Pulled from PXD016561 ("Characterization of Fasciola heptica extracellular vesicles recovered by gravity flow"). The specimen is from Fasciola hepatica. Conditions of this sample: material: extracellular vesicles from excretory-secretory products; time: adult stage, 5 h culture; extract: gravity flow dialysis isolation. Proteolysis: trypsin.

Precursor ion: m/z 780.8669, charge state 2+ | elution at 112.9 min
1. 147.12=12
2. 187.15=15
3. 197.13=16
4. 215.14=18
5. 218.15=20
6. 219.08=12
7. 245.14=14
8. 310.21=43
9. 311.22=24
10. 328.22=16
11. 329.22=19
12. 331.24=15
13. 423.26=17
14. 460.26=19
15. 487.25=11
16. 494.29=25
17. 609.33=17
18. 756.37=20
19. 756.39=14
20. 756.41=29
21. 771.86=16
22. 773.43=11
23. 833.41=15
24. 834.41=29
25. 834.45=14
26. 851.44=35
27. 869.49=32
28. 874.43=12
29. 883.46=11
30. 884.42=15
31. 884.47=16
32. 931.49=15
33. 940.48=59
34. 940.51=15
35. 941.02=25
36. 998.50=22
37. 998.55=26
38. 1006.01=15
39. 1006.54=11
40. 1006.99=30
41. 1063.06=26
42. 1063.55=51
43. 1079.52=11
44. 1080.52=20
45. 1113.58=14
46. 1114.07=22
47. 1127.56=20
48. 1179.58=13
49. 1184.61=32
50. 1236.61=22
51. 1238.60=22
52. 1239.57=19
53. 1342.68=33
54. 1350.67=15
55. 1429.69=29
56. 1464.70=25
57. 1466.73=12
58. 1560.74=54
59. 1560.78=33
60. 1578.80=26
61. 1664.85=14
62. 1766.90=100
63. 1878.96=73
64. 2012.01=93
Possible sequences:
* MSGTGEELFDYIAK (confident)
Modified residues: none | Theoretical neutral mass: 1559.7178 Da | Mass error: +1.0 ppm | Backbone bonds with an ion: 12 of 13 | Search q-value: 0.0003 | Protein: Phosphotransferase (D915_000577, A0A4E0RNQ8) | Location: 166-179 | Order not shown by the fragments: G3-T4
Peaks accounted for: 147.12 is y1, 218.15 is y2, 331.24 is y3, 494.29 is y4, 609.33 is y5, 756.39 is y6, 869.49 is y7, 998.50 is y8, 1127.56 is y9, 1184.61 is y10, 1342.68 is y12, 1429.69 is y13, 219.08 is b2, 771.86 is precursor-H2O++, 1560.74 is precursor